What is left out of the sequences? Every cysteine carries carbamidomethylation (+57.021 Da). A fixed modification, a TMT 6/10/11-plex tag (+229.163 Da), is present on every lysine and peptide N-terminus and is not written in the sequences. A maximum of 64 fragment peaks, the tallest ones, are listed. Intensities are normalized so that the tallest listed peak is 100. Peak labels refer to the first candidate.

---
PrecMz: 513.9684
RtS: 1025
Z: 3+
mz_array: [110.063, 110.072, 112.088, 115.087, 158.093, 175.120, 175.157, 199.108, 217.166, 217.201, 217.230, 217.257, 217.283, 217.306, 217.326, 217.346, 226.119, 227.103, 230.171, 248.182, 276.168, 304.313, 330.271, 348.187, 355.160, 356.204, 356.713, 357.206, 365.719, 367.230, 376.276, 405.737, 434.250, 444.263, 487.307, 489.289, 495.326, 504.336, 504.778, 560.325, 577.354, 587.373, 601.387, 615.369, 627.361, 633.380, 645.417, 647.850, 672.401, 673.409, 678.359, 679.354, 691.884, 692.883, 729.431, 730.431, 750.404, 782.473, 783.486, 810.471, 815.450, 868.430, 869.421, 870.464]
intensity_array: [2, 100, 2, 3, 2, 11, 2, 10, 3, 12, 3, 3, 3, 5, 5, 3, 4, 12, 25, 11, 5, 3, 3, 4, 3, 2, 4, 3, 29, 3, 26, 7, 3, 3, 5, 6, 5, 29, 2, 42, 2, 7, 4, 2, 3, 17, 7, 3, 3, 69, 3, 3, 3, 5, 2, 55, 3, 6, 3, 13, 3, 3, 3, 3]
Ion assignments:
mz,ion
110.072,imm H
199.108,internal PE-CO
227.103,internal PE
230.171,tag ion
355.160,internal PEQ
356.713,y4-H2O(2+)
357.206,y4-NH3(2+)
365.719,y4(2+)
376.276,y1
405.737,b6(2+)
434.250,y5(2+)
487.307,y2-NH3
489.289,b3
504.336,y2
560.325,b4
615.369,y3-H2O
633.380,y3
645.417,a5
673.409,b5
730.431,y4
782.473,a6
810.471,b6
ID: TSAALHPEQK
ID confidence: 99%
PTMs: only the fixed ones | Precursor mass error: +0.7 ppm | Bonds covered: 7 of 9 | Source protein: Activating signal cointegrator 1 complex subunit 2 (Ascc2, A0A8I6ANY1) | Location: 23-32 | Observed mass: 1538.883 Da | Stretches of unproven order: T1-A3

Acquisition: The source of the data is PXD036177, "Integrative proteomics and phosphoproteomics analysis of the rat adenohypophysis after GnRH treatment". The origin of the sample is Rattus norvegicus. Proteolysis: trypsin. Mass spectrometer: Q Exactive HF. Fragmentation method: HCD.